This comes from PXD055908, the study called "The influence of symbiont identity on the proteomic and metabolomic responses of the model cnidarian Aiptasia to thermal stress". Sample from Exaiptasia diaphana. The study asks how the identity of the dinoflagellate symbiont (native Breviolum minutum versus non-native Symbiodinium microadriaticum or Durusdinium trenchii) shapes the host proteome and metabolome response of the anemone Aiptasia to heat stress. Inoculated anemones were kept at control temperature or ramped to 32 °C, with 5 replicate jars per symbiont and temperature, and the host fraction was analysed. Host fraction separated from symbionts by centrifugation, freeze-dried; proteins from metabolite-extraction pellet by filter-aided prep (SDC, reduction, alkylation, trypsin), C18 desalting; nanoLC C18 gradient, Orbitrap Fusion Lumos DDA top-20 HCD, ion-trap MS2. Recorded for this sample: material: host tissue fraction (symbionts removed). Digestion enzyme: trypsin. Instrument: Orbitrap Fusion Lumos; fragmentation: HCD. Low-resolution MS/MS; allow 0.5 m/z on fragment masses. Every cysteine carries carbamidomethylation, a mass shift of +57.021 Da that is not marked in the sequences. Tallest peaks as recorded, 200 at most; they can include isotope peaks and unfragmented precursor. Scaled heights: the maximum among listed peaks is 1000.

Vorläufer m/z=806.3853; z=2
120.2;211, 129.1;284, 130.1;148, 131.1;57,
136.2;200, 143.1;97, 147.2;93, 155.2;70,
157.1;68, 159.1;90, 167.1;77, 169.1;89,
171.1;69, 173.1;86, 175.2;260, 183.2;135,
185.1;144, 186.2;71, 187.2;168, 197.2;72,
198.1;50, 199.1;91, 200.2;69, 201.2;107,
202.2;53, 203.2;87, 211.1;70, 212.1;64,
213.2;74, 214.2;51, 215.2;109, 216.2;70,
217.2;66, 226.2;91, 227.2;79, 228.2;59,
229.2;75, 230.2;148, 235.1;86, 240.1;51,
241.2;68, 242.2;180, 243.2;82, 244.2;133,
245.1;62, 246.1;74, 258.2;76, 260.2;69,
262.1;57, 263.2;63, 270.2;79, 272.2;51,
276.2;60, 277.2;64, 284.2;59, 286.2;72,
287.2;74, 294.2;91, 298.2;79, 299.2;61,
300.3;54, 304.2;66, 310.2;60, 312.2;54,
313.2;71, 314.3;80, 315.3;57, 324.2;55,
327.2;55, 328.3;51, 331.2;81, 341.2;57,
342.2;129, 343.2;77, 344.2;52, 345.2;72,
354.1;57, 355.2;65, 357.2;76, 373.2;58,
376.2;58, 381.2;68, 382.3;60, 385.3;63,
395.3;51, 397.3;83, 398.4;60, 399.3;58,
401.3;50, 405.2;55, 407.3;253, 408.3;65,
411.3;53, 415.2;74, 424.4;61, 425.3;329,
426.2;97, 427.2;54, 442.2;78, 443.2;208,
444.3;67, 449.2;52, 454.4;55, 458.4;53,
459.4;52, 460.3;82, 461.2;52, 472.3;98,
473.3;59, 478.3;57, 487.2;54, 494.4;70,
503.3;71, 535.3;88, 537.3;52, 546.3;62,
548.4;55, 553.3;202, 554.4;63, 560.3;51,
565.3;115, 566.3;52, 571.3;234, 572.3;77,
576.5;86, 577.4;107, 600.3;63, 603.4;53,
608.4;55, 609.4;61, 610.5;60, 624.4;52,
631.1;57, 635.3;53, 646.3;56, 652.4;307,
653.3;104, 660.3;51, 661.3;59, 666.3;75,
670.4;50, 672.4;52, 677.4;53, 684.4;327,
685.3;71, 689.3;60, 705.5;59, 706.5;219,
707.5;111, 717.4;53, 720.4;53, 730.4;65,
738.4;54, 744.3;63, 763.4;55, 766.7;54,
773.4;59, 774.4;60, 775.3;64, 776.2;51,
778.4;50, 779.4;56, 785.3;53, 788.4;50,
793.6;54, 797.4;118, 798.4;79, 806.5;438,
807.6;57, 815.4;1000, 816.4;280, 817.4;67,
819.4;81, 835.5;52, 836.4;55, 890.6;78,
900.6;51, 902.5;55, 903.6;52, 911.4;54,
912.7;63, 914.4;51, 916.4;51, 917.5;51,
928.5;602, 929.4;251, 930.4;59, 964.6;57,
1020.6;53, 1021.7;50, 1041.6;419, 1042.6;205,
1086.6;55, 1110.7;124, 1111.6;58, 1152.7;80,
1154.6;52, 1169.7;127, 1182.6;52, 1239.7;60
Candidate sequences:
1) [Gln->pyro-Glu]-QETTQLIYSNFER (very high)
Modifications: cyclisation to pyroglutamate on the N-terminus
Molecular formula: C71H106N18O25
Theoretical neutral mass: 1610.7577 Da
Mass error: -1.0 ppm
Matched intensity: 33%
Bond coverage: 10 of 12
Source protein: NodB homology domain-containing protein (A0A913WZ03)
Residues: 259-271
Species: Exaiptasia diaphana
Measured neutral mass: 1610.756 Da
Order taken from the database: Q1-E2, N10-F11
Peak assignments: 815.4 y6; 928.5 y7; 1041.6 y8; 425.3 b4-H2O; 684.4 b6; 652.4 y5; 816.4 y6 13C; 175.2 y1; 929.4 y7 13C; 571.3 b5; 120.2 immonium F; 443.2 b4; 1042.6 y8 13C; 553.3 b5-H2O; 136.2 immonium Y; 342.2 b3; 1169.7 y9; 565.3 y4; 653.3 y5 13C; 572.3 b5 13C; 666.3 b6-H2O; 415.2 a4; 287.2 y2-NH3; 286.2 y2-H2O; 685.3 b6 13C; 241.2 b2; 444.3 b4 13C; 304.2 y2; 779.4 b7-H2O; 324.2 b3-H2O; 566.3 y4 13C